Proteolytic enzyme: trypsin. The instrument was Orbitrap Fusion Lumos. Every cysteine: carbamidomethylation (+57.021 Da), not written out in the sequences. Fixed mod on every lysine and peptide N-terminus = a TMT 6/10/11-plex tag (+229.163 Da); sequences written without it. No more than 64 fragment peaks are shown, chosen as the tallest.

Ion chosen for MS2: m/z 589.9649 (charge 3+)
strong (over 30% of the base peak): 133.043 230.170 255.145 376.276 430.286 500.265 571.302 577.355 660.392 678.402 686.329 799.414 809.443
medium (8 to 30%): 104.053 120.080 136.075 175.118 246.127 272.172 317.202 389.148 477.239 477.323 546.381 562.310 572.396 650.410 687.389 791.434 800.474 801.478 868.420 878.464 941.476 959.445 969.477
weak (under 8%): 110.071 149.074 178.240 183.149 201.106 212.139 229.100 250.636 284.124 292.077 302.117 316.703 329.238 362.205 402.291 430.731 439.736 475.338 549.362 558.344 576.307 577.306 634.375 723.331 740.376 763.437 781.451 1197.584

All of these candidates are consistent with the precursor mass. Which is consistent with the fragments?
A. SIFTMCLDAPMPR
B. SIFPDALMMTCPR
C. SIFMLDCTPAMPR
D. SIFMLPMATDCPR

Answer A: SIFTMCLDAPMPR.

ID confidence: secure, 99%
Annotated peaks: [(104.05, "immonium M"), (120.08, "immonium F"), (133.04, "immonium C(cam)"), (175.12, "y1"), (201.11, "internal-PM-CO"), (229.10, "internal-PM"), (230.17, "intact tag"), (250.64, "y4^2"), (255.15, "y2-NH3"), (272.17, "y2"), (284.12, "internal-DAP"), (292.08, "internal-MC"), (317.20, "b1"), (362.21, "internal-IFT"), (389.15, "internal-CLD"), (402.29, "a2"), (430.29, "b2"), (500.27, "y4"), (549.36, "a3"), (571.30, "y5"), (577.36, "b3"), (650.41, "a4"), (660.39, "b4-H2O"), (678.40, "b4"), (686.33, "y6"), (781.45, "a5"), (791.43, "b5-H2O"), (799.41, "y7"), (809.44, "b5"), (941.48, "a6"), (959.45, "y8"), (969.48, "b6"), (1197.58, "b8")]